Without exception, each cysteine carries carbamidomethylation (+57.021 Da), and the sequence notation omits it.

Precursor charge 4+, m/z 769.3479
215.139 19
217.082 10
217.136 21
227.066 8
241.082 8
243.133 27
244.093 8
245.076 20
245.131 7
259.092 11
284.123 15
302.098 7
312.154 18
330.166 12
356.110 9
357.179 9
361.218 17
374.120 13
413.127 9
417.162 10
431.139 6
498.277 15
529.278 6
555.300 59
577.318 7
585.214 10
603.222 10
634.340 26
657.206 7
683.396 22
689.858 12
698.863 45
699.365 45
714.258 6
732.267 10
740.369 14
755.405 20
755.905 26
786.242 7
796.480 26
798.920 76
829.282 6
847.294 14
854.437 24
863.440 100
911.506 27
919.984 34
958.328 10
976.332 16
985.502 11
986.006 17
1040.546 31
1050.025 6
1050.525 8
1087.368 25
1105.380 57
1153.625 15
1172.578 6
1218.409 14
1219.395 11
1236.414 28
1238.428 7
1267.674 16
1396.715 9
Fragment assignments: 361.218: y3 +SVR; 498.277: y4 +H; 555.300: y5 +G; 683.396: y6 +K; 796.480: y7 +L; 911.506: y8 +D; 1040.546: y9 +E; 1153.625: y10 +L; 577.318: y10(2+); 1267.674: y11 +N; 634.340: y11(2+); 1396.715: y12 +E; 698.863: y12(2+); 755.405: y13(2+) +I; 798.920: y14(2+) +S; 863.440: y15(2+) +E; 919.984: y16(2+) +I; 985.502: y17(2+) +M; 1050.025: y18(2+) +E; 417.162: b4; 603.222: b6 +GE; 732.267: b7 +E; 847.294: b8 +D; 976.332: b9 +E; 1105.380: b10 +E; 1236.414: b11 +M; 689.858: y12-H2O(2+); 854.437: y15-H2O(2+); 284.123: b3-H2O; 585.214: b6-H2O; 714.258: b7-H2O; 829.282: b8-H2O; 958.328: b9-H2O; 1087.368: b10-H2O; 1218.409: b11-H2O; 215.139: internal IE-CO; 217.082: internal ES; 217.136: internal MI-CO; 227.066: internal ED-H2O; 241.082: internal EE-H2O; 243.133: internal IE; 244.093: internal EN; 245.076: internal ED; 245.131: internal MI; 259.092: internal EE; 302.098: internal EDG; 312.154: internal IES-H2O; 330.166: internal IES; 356.110: internal EED-H2O; 357.179: internal IEN; 374.120: internal EED; 431.139: internal EDGE; 699.365: y12(2+) 13C; 755.905: y13(2+) 13C; 986.006: y17(2+) 13C; 1050.525: y18(2+) 13C
Matches:
- ATEDGEEDEEMIESIENLEDLKGHSVR	99%
Modifications: none
Formula: C125H200N34O54S
Calculated monoisotopic mass: 3073.3670 Da
Share of listed intensity explained: 94%
Cleavages seen: 20 of 26
Protein's organism: Homo sapiens
Order not fixed by the main ion series: A1-D4, G5-E6, S25-R27

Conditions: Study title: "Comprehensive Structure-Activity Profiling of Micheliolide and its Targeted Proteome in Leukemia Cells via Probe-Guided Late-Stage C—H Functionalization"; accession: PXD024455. Biological source: Homo sapiens. The study derivatised the antileukemic sesquiterpene lactone micheliolide by engineered P450 C–H hydroxylation and used the resulting biotinylated affinity probes to profile its protein targets in leukemia cells. Cell lysates were pre-treated with micheliolide (competition control) or DMSO, then pulled down with each probe in triplicate and analysed by proteomics. Sample conditions: strain: M9-ENL1; material: cell lysate; extract: neutravidin pull-down with biotinylated micheliolide probe. Proteins were proteolysed with trypsin. These are HCD spectra acquired on Q Exactive Plus.